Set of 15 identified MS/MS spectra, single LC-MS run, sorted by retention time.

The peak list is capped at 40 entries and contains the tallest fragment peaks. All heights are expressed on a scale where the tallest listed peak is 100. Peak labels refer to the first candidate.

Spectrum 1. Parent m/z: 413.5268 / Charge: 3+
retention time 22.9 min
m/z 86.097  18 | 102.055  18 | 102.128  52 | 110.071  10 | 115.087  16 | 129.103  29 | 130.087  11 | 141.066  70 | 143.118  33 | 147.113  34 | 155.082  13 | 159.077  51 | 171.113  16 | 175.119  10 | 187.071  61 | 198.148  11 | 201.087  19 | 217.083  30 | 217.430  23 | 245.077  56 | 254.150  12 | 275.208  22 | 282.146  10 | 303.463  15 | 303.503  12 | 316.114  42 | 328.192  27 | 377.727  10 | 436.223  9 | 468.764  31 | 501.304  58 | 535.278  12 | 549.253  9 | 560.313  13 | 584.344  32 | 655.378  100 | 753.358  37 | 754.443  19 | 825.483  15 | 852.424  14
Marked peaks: imm. L/I (86.097); imm. E (102.055); a2 (159.077); y1 (175.119); b2 (187.071); b3 (316.114); y7 (753.358)
Peptide call: GEEGLDYGGVSR
P(correct): 90%

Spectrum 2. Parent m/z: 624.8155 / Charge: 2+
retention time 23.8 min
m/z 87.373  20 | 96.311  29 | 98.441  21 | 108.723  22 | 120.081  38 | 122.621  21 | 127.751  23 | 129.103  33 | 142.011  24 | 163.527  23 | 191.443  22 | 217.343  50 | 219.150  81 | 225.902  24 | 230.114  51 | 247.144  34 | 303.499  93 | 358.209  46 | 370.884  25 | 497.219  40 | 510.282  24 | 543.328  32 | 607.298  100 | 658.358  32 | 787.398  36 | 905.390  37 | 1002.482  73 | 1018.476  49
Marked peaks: imm. F (120.081); y1-18 (129.103); a2 (219.150); b2 (247.144); y3 (358.209); y5 (543.328); y6 (658.358); y7 (787.398); y9 (1002.482)
Peptide call: VFNTEDGKPNK
P(correct): 99%

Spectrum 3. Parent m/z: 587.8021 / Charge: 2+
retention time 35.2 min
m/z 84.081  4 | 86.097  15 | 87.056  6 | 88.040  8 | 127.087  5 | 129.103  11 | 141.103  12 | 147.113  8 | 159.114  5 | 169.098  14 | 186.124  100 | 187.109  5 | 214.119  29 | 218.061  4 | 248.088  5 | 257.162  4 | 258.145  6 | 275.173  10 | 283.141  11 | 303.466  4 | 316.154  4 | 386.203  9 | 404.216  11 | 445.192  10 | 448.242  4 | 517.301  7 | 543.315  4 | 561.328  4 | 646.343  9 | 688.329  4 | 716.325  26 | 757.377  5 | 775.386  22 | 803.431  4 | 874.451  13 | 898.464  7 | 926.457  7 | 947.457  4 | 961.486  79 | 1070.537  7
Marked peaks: imm. K-17 (84.081); imm. L/I (86.097); a1 (87.056); y1-18 (129.103); y1 (147.113); int VS-28 (159.114); int VS-18 (169.098); a2 (186.124); int VS (187.109); b2 (214.119); y2-18 (257.162); y2-17 (258.145); y2 (275.173); b3-18 (283.141); y3-18 (386.203); y3 (404.216); int SVEE (445.192); y4 (517.301); y5 (646.343); y6-18 (757.377); y6 (775.386); y7 (874.451); y8 (961.486)
Peptide call: NVSVEEIEQK
P(correct): 99%

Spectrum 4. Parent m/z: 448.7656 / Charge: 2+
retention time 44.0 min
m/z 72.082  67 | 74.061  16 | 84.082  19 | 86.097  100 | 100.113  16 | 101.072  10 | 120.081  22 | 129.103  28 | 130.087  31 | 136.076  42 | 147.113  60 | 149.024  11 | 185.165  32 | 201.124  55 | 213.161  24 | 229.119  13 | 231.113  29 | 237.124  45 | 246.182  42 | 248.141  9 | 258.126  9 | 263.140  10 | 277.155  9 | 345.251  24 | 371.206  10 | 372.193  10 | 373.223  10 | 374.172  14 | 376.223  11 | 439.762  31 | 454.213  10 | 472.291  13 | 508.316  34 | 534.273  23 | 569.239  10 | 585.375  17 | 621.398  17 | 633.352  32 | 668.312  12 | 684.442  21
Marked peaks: imm. V (72.082); imm. K-17 (84.082); imm. L/I (86.097); a1 (101.072); imm. F (120.081); y1-18 (129.103); y1-17 (130.087); imm. Y (136.076); y1 (147.113); y2 (246.182); a2 (248.141); b2-18 (258.126); int YV (263.140); int LY (277.155); y3 (345.251); b3-18 (371.206); b3-17 (372.193); y6-17^2 (376.223); parent-18^2 (439.762); y4 (508.316); b4-18 (534.273); y5 (621.398)
Peptide call: QFLYVVK
P(correct): 99%

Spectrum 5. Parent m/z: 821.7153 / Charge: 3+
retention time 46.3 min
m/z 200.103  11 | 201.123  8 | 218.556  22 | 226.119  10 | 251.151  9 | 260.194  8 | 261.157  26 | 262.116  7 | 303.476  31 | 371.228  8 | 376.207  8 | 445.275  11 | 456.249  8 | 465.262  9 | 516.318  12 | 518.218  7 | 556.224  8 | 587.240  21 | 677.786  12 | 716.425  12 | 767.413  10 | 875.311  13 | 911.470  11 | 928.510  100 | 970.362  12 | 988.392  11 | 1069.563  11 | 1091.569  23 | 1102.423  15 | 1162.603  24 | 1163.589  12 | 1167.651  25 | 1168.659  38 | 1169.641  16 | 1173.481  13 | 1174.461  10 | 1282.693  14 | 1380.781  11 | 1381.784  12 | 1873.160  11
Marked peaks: int AQ (200.103); a2 (201.123); y2 (261.157); y4 (445.275); y9-17^2 (456.249); y5 (516.318); b10^2 (587.240); b12-18^2 (677.786); y7 (716.425); b7 (875.311); y9-17 (911.470); y9 (928.510); b8-18 (970.362); b8 (988.392); y10 (1091.569); b9 (1102.423); y11 (1162.603); b10 (1173.481)
Peptide call: EVNHM[+15.9949]C[+58.0055]SLNAQAYPDSLALANK
P(correct): 90%

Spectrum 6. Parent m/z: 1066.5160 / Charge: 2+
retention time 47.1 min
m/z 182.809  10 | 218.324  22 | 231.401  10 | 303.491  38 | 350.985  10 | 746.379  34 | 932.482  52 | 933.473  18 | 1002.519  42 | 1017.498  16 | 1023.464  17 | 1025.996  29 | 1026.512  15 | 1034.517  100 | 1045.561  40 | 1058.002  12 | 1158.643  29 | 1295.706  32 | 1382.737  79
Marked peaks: y6 (746.379); y8 (932.482); b9-64 (1023.464); parent-64^2 (1034.517); y9 (1045.561); parent-17^2 (1058.002); y10 (1158.643); y11 (1295.706); y12 (1382.737)
Peptide call: M[Oxidation]NM[Oxidation]NNISHLLSVNQELSR
P(correct): 90%

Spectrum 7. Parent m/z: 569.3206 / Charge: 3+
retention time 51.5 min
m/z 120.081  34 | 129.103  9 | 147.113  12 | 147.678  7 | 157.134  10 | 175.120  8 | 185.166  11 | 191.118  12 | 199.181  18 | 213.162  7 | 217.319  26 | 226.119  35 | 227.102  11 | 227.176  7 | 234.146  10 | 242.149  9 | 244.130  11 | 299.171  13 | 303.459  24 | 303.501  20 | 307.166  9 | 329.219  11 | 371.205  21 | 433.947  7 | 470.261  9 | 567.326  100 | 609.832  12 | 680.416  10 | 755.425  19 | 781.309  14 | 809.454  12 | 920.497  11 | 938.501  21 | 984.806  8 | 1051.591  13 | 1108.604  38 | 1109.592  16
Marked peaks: y1-18 (129.103); y1 (147.113); int VI-28 (185.166); int II-28 (199.181); int VI (213.162); b3-18 (226.119); int II (227.176); y2 (234.146); int IQ (242.149); b3 (244.130); int IQG (299.171); y3 (371.205); y5 (567.326); y11-18^2 (609.832); y6 (680.416); y7 (809.454); y8-18 (920.497); y8 (938.501); y9 (1051.591); y10 (1108.604)
Peptide call: GSVIIQGLEEIPVHSK
P(correct): 99%

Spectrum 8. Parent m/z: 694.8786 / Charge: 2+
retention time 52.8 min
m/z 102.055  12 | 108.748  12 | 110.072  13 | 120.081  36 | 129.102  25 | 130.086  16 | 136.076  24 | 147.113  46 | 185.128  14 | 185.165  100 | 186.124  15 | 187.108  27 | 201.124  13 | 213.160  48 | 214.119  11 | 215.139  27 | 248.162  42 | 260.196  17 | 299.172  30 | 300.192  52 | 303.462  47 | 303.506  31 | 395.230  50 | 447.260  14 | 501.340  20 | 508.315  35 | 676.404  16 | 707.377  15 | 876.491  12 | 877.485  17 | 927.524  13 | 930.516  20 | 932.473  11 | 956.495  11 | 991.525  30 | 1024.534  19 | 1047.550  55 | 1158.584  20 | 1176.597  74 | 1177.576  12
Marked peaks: imm. E (102.055); y1-18 (129.102); y1-17 (130.086); y1 (147.113); a2 (185.165); b2 (213.160); y2 (260.196); y4 (501.340); y7 (876.491); y9 (1047.550); y10-18 (1158.584); y10 (1176.597)
Peptide call: VLEGNC[+58.0055]TLQLLK
P(correct): 90%

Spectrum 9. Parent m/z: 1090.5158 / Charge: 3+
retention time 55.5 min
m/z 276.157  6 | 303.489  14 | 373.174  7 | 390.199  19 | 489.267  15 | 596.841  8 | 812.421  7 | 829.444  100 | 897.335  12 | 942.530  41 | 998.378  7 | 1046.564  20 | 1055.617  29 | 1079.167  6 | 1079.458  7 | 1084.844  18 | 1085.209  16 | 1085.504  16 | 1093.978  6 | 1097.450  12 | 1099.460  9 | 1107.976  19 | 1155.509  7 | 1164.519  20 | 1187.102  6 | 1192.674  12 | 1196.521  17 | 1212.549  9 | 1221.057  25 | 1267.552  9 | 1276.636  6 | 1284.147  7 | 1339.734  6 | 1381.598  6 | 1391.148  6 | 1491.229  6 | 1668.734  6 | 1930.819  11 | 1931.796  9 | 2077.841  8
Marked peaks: y2 (276.157); y3-17 (373.174); y3 (390.199); y4 (489.267); y11^2 (596.841); y8-17 (812.421); y8 (829.444); b9 (897.335); y9 (942.530); b10 (998.378); y10 (1055.617); parent-17^3 (1084.844); b11 (1097.450); b21-17^2 (1099.460); b21^2 (1107.976); b22-18^2 (1155.509); b22^2 (1164.519); y22^2 (1187.102); y11 (1192.674); b12 (1196.521); b23-17^2 (1212.549); b23^2 (1221.057); b13 (1267.552); y24^2 (1284.147); y12 (1339.734); b14 (1381.598); b27^2 (1391.148); b17 (1668.734); b19 (1930.819)
Peptide call: C[+58.0055]QGGNNAGHTVVANGTEFDFHLLPSGVVNEK
P(correct): 90%

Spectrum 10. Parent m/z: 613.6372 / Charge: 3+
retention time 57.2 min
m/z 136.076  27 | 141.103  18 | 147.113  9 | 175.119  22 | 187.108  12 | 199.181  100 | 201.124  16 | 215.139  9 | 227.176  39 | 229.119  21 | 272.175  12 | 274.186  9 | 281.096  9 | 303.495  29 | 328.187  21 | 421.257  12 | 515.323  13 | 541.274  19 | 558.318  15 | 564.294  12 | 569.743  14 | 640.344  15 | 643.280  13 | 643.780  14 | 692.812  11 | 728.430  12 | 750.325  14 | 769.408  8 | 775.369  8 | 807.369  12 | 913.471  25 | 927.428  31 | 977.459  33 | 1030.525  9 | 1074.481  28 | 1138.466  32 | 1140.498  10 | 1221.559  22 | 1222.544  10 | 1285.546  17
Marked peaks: y1 (175.119); a2 (199.181); int LD-28 (201.124); b2 (227.176); int LD (229.119); y2 (274.186); int LDV (328.187); y3 (421.257); y4 (558.318); y9^2 (569.743); y10^2 (643.280); y10^2 13C (643.780); y11^2 (692.812); y12^2 (750.325); y6-64 (769.408); y8-64 (913.471); y8 (977.459); y9-64 (1074.481); y10 (1285.546)
Peptide call: LILDVFC[+58.0055]GSQM[+15.9949]HFVR
P(correct): 90%

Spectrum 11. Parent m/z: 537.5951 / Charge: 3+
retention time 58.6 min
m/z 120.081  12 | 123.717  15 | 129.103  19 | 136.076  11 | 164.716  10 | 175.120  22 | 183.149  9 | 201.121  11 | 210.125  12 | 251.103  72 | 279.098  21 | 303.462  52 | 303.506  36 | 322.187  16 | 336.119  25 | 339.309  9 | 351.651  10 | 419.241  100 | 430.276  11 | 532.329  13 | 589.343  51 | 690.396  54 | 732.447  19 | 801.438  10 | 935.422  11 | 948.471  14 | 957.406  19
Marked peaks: imm. F (120.081); imm. Y (136.076); y1 (175.120); y3^2 (210.125); a2 (251.103); b2 (279.098); y2 (322.187); b3 (336.119); y3 (419.241); y4 (532.329); y5 (589.343); y6 (690.396); y7-18 (801.438); y8 (948.471)
Peptide call: DYGVLDEETGIPFR
P(correct): 99%

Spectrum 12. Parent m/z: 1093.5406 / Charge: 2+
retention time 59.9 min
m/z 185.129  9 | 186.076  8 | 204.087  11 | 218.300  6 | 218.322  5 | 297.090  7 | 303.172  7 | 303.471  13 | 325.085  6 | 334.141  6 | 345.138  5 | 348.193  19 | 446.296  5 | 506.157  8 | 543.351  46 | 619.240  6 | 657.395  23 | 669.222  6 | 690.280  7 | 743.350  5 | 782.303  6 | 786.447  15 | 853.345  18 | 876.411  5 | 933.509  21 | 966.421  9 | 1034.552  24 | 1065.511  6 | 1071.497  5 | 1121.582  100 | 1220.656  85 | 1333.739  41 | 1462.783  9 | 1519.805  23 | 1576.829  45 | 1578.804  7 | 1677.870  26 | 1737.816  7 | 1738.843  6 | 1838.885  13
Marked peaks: b2 (185.129); int YC[+58.0055]-28 (297.090); int YC[+58.0055] (325.085); b3 (348.193); y4 (446.296); y5 (543.351); y6 (657.395); y7 (786.447); b8 (853.345); y8 (933.509); b9 (966.421); y9 (1034.552); y10 (1121.582); y11 (1220.656); y12 (1333.739); y13 (1462.783); y14 (1519.805); y15 (1576.829); y16 (1677.870); y17 (1838.885)
Peptide call: LAYC[+58.0055]TGGEIVSTFENPSLVK
P(correct): 90%

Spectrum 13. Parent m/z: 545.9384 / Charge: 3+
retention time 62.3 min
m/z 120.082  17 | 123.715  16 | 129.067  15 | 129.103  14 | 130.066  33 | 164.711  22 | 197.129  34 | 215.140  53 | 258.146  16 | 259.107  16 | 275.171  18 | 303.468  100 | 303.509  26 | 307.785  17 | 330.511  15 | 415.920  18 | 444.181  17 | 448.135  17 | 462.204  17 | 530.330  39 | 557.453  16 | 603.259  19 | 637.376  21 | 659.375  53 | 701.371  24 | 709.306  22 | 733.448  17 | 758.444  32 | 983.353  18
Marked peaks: imm. F (120.082); y1-18 (129.103); y2-17 (258.146); b2-17 (259.107); y2 (275.171); b4-18 (444.181); b4 (462.204); y5 (530.330); y6 (659.375); y7 (758.444)
Peptide call: QFDAWTEVEAALQK
P(correct): 90%

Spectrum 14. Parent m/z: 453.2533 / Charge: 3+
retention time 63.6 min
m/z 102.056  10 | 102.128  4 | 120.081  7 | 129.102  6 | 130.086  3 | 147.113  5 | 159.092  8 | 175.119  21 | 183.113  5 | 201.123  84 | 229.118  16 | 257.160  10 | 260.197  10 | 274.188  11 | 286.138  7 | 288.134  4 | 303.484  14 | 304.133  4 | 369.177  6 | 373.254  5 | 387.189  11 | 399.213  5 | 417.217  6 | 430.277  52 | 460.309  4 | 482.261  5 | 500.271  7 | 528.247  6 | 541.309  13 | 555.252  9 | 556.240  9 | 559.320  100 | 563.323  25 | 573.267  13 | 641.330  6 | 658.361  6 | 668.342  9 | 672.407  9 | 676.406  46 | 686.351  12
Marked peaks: imm. E (102.056); imm. W (159.092); y1 (175.119); int LD-28 (201.123); int LD (229.118); y2-17 (257.160); y2 (274.188); int GLD (286.138); b2 (288.134); y3 (373.254); int TGLD (387.189); y4 (430.277); y5-18 (541.309); b5-18 (555.252); y5 (559.320); b5 (573.267); b6-18 (668.342); y6 (672.407); b6 (686.351)
Peptide call: WTGLDLIEGVVR
P(correct): 99%

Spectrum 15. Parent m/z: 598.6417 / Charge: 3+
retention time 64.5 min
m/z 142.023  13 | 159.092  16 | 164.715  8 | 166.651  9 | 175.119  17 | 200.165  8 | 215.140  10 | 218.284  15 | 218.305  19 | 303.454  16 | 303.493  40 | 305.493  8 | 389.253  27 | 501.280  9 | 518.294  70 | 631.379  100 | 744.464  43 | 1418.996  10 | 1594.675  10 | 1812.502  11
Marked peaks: imm. W (159.092); y1 (175.119); int IT (215.140); y3 (389.253); y4 (518.294); y5 (631.379); y6 (744.464)
Peptide call: WNSAELDSFLIEITR
P(correct): 90%

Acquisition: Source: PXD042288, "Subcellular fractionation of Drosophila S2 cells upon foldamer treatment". The specimen is from Drosophila melanogaster. The study examines how synthetic foldamers that mimic double-stranded DNA affect the chromatin-bound proteome, with a focus on interference with the origin recognition complex. Drosophila cells were grown with 10 µM foldamer or without foldamer for 48 h, then separated into subcellular fractions for proteomic comparison. Experimental condition: material: cultured cells; medium: Schneider's Drosophila medium; time: 48 h. Protein digestion was performed with trypsin. The mass spectrometer used was Q Exactive HF, with HCD as the fragmentation method.